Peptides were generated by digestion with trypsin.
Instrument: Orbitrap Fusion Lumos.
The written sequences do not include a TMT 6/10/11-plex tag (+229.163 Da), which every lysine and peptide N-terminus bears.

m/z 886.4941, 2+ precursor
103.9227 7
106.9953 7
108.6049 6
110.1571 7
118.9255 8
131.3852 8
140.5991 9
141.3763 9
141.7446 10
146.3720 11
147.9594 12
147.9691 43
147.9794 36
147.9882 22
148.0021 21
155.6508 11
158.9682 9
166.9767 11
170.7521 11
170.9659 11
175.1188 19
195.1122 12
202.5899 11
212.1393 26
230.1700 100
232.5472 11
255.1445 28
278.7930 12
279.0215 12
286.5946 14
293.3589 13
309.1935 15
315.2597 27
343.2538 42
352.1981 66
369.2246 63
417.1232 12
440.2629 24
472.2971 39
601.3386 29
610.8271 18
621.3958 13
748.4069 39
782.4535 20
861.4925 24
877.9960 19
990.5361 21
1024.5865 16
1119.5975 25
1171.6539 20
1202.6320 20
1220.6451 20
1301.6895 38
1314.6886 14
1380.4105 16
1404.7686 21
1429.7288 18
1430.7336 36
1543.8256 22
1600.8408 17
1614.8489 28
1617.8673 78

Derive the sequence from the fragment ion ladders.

The precursor ion (m/z 886.4941, charge 2+) has a neutral mass of 1770.974 Da.

The y ions, taken from the C-terminus, build up from water plus a proton (19.018):
y1 175.1188: +156.1010 = R
y3 369.2246: +194.1058 = perhaps P + P
y4 440.2629: +71.0383 = A
y ion 782.4535: +342.1906 = a gap (could be R + W, in either order)
y ion 1024.5865: +242.1330 = a gap (could be E + L/I, in either order)
y ion 1171.6539: +147.0674 = F
y ion 1429.7288: +258.0749 = perhaps E + E
End of the y ladder to MH+: 342.25 = L/I with the terminal +229.16

b ions: N-terminus first, starting mass one proton (1.007):
b1 343.2538: +342.2465 = L/I with the terminal +229.16
b2 472.2971: +129.0433 = E
b3 601.3386: +129.0415 = E
b4 748.4069: +147.0683 = F
b5 861.4925: +113.0856 = L/I
b6 990.5361: +129.0436 = E

These singly charged ions give only part of the sequence: LEEFLE<gap 342.1906>A<gap 194.1058>R. Mass does not tell L from I, so L stands for either.

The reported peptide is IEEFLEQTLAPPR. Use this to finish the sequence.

342.1906 Da is QTL, whose residues add up to 342.190.
194.1058 Da is PP, whose residues add up to 194.106.
The whole peptide comes to 1770.972 Da, against 1770.974 measured.

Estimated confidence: 0.99
Fragment matches: 230.17 (whole tag), 352.20 (y3-NH3), 369.22 (y3), 343.25 (b1), 748.41 (b4), 472.30 (b2), 601.34 (b3), 255.14 (y2-NH3), 315.26 (a1), 440.26 (y4), 861.49 (b5), 990.54 (b6), 782.45 (y7), 1171.65 (y10), 175.12 (y1), 1429.73 (y12), 1024.59 (y9)